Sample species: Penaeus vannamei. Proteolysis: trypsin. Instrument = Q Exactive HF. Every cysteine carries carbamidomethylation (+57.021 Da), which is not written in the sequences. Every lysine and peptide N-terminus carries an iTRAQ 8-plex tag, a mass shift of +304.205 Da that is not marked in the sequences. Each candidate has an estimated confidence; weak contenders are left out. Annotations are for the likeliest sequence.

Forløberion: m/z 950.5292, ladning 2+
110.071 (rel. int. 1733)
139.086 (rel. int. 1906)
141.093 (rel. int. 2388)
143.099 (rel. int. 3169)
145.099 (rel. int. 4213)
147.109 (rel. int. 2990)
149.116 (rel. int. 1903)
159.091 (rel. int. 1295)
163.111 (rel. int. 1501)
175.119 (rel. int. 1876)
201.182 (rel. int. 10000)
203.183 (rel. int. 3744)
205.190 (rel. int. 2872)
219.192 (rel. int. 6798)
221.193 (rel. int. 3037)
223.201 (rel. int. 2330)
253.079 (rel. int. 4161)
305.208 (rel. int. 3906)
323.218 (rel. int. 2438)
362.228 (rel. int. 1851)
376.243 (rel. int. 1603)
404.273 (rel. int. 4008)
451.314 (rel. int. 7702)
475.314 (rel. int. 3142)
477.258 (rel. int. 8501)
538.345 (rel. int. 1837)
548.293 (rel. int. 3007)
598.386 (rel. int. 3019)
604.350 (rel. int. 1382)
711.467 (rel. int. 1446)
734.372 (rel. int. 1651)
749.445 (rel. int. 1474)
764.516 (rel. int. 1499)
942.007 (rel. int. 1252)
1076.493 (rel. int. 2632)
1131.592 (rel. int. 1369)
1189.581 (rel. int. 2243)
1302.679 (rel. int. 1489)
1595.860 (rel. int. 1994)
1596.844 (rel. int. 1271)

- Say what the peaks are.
  477.258 b2
451.314 y1
305.208 intact tag
598.386 y2
548.293 b3
1076.493 b7
1189.581 b8
362.228 b1
734.372 b4
1302.679 b9
711.467 y3
159.091 W immonium
942.007 prec-NH3++

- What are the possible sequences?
  GDAWNNNLLFK (prob. 99%)

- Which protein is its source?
  Juvenile hormone-inducible protein (C7M84_008847, A0A423T8I4), residues 256 to 266; it is shared, with other genes numbering 1.

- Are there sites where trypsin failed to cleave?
  No, none.

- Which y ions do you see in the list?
  y1, y2 and y3.